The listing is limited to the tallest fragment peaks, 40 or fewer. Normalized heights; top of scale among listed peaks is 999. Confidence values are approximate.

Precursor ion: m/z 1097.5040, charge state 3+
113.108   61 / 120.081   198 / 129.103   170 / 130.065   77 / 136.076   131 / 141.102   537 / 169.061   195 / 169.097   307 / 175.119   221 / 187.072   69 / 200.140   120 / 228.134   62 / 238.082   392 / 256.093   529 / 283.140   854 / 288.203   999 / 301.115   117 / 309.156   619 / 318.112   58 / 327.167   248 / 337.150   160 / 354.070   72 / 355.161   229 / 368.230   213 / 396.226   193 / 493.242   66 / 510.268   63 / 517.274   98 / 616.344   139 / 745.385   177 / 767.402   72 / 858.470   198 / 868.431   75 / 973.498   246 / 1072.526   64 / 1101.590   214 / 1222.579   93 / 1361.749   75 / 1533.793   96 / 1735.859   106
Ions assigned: 175.12 -> y1 | 288.20 -> y2 | 517.27 -> y4 | 616.34 -> y5 | 745.39 -> y6 | 858.47 -> y7 | 973.50 -> y8 | 1101.59 -> y9 | 1361.75 -> y11 | 1533.79 -> y13 | 767.40 -> y13++ | 1735.86 -> y15 | 868.43 -> y15++ | 187.07 -> b2 | 354.07 -> b3 | 169.06 -> b2-H2O | 256.09 -> b3-H3PO4 | 355.16 -> b4-H3PO4 | 141.10 -> int PA-CO | 169.10 -> int PA | 200.14 -> int NI-CO | 228.13 -> int NI | 283.14 -> int PAN | 301.12 -> int NGE | 318.11 -> int GEM | 396.23 -> int PANI | 510.27 -> int PANIN | 120.08 -> Imm-F | 136.08 -> Imm-Y
Candidates:
- EGS(+79.97)VPANINGEMYISDGDFIKDIEVNDLR, strong
PTMs: phosphorylation on S3
Elemental formula: C138H217N36O53PS
Mass error: +1.6 ppm
Explained intensity: 75%
Source protein: KH domain-containing protein (NCU01665, V5IQ47)
Position in protein: 104-132
Neutral mass: 3289.490 Da
Order not shown by the fragments: E1-G2, V4-I14, S15-D16, G17-D18, F19-I20, N26-D27

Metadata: The analysed material came from Neurospora crassa. Sample conditions: strain: FGSC 2489; genotype: wild type; medium: Vogel's salts, pre-grown on 2% sucrose; treatment: D-glucose; dose: 2 mM; time: 2 minute; extract: IMAC phosphopeptide enrichment. Digestion: trypsin. Instrument = Q Exactive.